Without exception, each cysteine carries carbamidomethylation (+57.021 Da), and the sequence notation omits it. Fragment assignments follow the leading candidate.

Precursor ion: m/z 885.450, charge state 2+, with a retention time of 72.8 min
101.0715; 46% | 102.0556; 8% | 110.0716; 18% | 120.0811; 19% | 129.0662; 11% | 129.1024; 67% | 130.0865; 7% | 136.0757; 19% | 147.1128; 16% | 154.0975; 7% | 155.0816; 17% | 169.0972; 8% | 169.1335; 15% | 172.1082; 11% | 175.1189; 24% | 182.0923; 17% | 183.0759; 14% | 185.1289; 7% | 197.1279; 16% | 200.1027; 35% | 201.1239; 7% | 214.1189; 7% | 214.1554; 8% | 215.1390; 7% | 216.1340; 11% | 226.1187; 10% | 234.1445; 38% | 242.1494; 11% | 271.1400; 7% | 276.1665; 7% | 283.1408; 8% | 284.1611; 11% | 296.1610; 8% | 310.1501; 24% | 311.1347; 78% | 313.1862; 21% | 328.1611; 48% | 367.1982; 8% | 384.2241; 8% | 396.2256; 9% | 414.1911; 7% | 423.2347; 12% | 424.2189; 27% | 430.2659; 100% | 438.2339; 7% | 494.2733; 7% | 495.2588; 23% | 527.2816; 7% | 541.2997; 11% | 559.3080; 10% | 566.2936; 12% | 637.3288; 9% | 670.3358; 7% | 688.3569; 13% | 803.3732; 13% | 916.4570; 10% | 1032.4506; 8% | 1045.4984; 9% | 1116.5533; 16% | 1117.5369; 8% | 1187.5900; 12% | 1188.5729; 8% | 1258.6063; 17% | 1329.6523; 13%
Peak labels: a1 101.07, Imm-E 102.06, y1-H2O 129.10, y1-NH3 130.09, y1 147.11, int(PV-CO) 169.13, a2 172.11, b2-H2O 182.09, b2-NH3 183.08, int(LA) 185.13, int(PV) 197.13, b2 200.10, int(AAA) 214.12, int(QL-CO) 214.16, y2-H2O 216.13, y2 234.14, int(QL) 242.15, int(PVS) 284.16, b3-H2O 310.15, b3-NH3 311.13, int(AQL) 313.19, b3 328.16, int(AQLA) 384.22, b4-H2O 423.23, b4-NH3 424.22, y4 430.27, b5-H2O 494.27, b5-NH3 495.26, y5-H2O 541.30, y5 559.31, b6-NH3 566.29, b7-NH3 637.33, y6-H2O 670.34, y6 688.36, y7 803.37, y8 916.46, y9 1045.50, y10 1116.55, y11 1187.59, y12 1258.61, y13 1329.65
Candidates, best first: {"QAQLAAAAEIDEEPVSK": "99%"}
Molecular formula: C75H124N20O29
Theoretical neutral mass: 1768.8843 Da
Matched intensity: 78%
Bonds covered: 14 of 16
Source protein: Nascent polypeptide-associated complex subunit alpha (NACA, Q13765)
Position in protein: 50-66
Species: Homo sapiens
Observed mass: 1768.885 Da
Order not shown by the fragments: Q1-A2, P14-V15

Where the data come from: This one is from Homo sapiens. Sample details: material: peripheral blood mononuclear cells; treatment: inflammatory stimulation; extract: cytoplasmic protein fraction; method: Q Exactive, shotgun LC-MS/MS. Tandem mass spectra were obtained by HCD.